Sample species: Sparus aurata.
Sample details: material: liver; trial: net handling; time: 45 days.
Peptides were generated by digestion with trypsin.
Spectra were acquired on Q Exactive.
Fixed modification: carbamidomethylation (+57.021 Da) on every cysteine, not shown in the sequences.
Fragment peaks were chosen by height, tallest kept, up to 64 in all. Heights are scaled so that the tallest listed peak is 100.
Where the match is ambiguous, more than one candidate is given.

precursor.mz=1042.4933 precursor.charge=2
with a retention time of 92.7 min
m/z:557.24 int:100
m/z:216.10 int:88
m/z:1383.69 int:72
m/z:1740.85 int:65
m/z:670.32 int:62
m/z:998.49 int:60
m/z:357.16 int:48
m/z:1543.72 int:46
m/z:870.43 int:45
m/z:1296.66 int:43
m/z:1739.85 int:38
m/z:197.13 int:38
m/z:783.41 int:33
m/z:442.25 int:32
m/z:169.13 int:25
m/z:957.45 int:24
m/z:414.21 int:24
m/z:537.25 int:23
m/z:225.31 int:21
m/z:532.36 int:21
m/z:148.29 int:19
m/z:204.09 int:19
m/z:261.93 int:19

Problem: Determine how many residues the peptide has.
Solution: 18 residues in total.

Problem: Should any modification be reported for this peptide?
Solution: No, none.

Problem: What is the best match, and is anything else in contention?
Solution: NTEPVCSGLQSQILSCYK
ID confidence: 99%
Competing matches: none

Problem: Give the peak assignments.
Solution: 557.24 -> y4, 216.10 -> b2, 1383.69 -> y12, 1740.85 -> y15 13C, 670.32 -> y5, 998.49 -> y8, 357.16 -> int. PVC, 1543.72 -> y13, 870.43 -> y15^2, 1296.66 -> y11, 1739.85 -> y15, 197.13 -> int. PV, 783.41 -> y6, 169.13 -> int. PV-CO